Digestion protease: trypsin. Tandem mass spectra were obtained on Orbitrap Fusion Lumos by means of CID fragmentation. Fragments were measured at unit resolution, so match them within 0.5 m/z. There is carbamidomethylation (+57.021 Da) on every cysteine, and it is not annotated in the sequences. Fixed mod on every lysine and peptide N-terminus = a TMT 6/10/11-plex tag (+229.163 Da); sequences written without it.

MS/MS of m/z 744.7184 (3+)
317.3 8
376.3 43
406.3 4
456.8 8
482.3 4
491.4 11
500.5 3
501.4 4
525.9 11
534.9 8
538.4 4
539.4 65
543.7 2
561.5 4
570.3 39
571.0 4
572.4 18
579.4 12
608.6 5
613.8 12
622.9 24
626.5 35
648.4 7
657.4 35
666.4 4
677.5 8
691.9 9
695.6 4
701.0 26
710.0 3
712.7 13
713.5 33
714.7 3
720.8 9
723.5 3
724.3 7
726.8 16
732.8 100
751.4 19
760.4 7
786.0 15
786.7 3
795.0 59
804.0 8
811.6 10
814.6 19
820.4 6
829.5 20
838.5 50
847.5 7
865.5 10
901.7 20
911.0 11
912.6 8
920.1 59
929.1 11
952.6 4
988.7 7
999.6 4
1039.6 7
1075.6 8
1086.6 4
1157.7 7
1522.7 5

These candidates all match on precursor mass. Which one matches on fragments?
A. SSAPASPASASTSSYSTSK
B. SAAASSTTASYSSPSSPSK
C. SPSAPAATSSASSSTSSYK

SPSAPAATSSASSSTSSYK, labeled C.

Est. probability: 99%
Assigned peaks:
| m/z | ion |
|---|---|
| 376.3 | y1 |
| 539.4 | y2 |
| 626.5 | y3 |
| 713.5 | y4 |
| 814.6 | y5 |
| 988.7 | y7 |
| 1075.6 | y8 |
| 538.4 | y8²⁺ |
| 317.3 | b1 |
| 501.4 | b3 |
| 572.4 | b4 |
| 811.6 | b7 |
| 912.6 | b8 |
| 999.6 | b9 |
| 500.5 | b9²⁺ |
| 1086.6 | b10 |
| 1157.7 | b11 |
| 579.4 | b11²⁺ |
| 622.9 | b12²⁺ |
| 666.4 | b13²⁺ |
| 710.0 | b14²⁺ |
| 760.4 | b15²⁺ |
| 804.0 | b16²⁺ |
| 847.5 | b17²⁺ |
| 929.1 | b18²⁺ |
| 491.4 | b9-H2O²⁺ |
| 534.9 | b10-H2O²⁺ |
| 570.3 | b11-H2O²⁺ |
| 613.8 | b12-H2O²⁺ |
| 657.4 | b13-H2O²⁺ |
| 701.0 | b14-H2O²⁺ |
| 751.4 | b15-H2O²⁺ |
| 795.0 | b16-H2O²⁺ |
| 838.5 | b17-H2O²⁺ |
| 920.1 | b18-H2O²⁺ |
| 901.7 | y6 or y17-NH3²⁺ |